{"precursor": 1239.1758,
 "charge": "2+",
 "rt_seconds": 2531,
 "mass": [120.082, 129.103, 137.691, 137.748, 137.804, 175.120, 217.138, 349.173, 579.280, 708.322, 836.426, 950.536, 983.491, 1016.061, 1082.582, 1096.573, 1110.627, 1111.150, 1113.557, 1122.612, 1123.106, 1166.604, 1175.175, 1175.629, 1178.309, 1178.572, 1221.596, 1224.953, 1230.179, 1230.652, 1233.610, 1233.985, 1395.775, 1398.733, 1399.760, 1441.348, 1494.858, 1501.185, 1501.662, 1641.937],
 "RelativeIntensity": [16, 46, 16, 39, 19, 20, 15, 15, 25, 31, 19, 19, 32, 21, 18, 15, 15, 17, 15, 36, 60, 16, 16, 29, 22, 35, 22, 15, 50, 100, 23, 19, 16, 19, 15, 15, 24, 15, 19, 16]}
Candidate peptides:
1) ALEQLVLTREELVFKEMVDSK [fairly confident]
Chemical formula: C110H185N27O35S | Calculated mass: 2476.3247 Da | Intensity explained: 51% | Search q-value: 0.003 | Source protein: Argininosuccinate synthase (argG, P61527) | Location: 286-306 | Residues whose order the peaks leave open: A1-E3, Q4-L12, M17-V18, S20-K21
Identified fragments:
m/z 349.173: y3
m/z 579.280: y5
m/z 708.322: y6
m/z 836.426: y7
m/z 983.491: y8
m/z 1082.582: y18++
m/z 1395.775: b12
m/z 1494.858: b13
m/z 1641.937: b14
m/z 1122.612: b19++
m/z 129.103: y1-H2O
m/z 1230.179: precursor-H2O++
m/z 1230.652: precursor-NH3++
m/z 120.082: Imm-F
m/z 1123.106: b19++ M+1

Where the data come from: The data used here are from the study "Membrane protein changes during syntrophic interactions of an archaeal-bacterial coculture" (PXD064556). Organisms in this study: Nitratidesulfovibrio vulgaris str. Hildenborough and Methanococcus maripaludis S2. Recorded for this sample: treatment: monoculture; material: whole cells; medium: CCMA medium, anaerobic, 37 °C; time: stationary phase. Digest: trypsin. Note that the data were acquired on Orbitrap Exploris 480 with HCD fragmentation.